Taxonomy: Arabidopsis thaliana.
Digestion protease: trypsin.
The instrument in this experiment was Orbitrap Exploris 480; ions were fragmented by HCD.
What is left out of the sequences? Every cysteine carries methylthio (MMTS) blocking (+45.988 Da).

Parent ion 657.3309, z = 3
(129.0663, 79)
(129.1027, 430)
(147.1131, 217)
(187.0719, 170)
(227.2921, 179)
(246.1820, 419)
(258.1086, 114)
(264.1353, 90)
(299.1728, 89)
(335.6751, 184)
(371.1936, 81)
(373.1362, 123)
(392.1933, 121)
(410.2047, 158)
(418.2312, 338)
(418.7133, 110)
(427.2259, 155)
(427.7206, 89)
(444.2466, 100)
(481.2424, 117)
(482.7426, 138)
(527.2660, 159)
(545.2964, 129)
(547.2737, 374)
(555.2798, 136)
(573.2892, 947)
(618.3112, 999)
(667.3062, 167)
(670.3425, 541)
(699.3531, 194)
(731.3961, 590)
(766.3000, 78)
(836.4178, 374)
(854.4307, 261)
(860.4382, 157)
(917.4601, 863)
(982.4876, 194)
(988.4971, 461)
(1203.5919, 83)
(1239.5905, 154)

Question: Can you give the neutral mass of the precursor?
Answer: M = (m/z − 1.00728) × 3 = 1968.971 Da.

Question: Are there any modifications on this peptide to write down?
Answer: No.

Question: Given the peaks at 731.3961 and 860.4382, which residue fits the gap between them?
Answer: gap=129.0421; residue=glutamate (E); residue mass=129.0426

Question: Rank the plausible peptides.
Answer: KVSEEPPSQAGEIAEGDVK (confident, 99%)

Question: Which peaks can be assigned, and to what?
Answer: 618.31 (y6), 573.29 (b5), 917.46 (y9), 731.40 (y7), 670.34 (b6), 988.50 (y10), 129.10 (y1-H2O), 246.18 (y2), 547.27 (y5), 836.42 (b8-H2O), 418.23 (y4), 854.43 (b8), 147.11 (y1), 982.49 (b9), 699.35 (y14 2+), 335.68 (b6 2+), 187.07 (int GE), 527.27 (b10 2+), 410.20 (int PPSQ), 860.44 (y8), 1239.59 (b12), 482.74 (b9-H2O 2+), 555.28 (b5-H2O), 545.30 (a5), 373.14 (int AEGD), 481.24 (int PPSQA), 258.11 (int AGE), 418.71 (b8-H2O 2+), 444.25 (b4), 427.72 (b8 2+), 1203.59 (y12), 371.19 (int AGEI), 129.07 (int AG)

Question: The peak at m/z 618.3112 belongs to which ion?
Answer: The ion y6 gives the peak at m/z 618.3112; it corresponds to the last 6 residues (AEGDVK), charge 1+.

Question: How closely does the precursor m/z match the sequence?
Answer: The calculated m/z equals 657.3286; accordingly, the error equals +3.5 ppm.